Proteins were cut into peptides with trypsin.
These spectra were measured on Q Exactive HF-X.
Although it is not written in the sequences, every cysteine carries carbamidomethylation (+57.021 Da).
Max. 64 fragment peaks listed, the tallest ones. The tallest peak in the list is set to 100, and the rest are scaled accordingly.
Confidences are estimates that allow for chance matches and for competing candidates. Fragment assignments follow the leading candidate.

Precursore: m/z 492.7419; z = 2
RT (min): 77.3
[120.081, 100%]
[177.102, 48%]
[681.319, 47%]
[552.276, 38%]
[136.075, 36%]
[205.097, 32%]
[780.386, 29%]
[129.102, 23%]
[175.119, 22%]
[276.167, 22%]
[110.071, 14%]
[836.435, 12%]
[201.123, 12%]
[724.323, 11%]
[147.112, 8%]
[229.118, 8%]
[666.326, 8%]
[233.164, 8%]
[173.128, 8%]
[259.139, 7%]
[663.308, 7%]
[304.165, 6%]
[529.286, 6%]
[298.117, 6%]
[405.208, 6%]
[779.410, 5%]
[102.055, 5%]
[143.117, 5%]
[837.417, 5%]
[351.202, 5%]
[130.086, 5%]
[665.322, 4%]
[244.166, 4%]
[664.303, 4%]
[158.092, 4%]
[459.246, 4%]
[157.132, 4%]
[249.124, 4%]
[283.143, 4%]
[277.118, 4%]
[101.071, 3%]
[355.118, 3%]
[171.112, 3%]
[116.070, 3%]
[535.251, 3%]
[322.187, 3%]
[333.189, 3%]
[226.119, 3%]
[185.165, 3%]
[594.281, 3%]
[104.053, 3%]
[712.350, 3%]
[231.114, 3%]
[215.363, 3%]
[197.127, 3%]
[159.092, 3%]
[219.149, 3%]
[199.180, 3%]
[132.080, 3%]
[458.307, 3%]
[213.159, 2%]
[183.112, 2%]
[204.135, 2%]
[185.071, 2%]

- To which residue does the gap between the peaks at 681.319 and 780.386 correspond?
  That is a gap of 99.067, so it matches valine (V) (residue mass 99.068).

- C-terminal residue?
  That is arginine (R).

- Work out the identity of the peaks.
  102.055 is immonium E, 120.081 is immonium F, 158.092 is y1-NH3+, 175.119 is y1+, 177.102 is a2+, 201.123 is internal VE-CO, 205.097 is b2+, 229.118 is internal VE, 249.124 is internal EF-CO, 259.139 is y2-NH3+, 276.167 is y2+, 277.118 is internal EF, 304.165 is b3+, 405.208 is y3+, 535.251 is y4-NH3+, 552.276 is y4+, 663.308 is y5-H2O+, 681.319 is y5+, 780.386 is y6+

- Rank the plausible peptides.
  GFVEFETR
Match probability: 0.99

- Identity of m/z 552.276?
  m/z 552.276 is y4+: the last 4 residues (FETR), charge 1+.

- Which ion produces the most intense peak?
  Ion immonium F is the peak at m/z 120.081: the immonium ion of phenylalanine.

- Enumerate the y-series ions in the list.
  y1, y2, y3, y4, y5 and y6.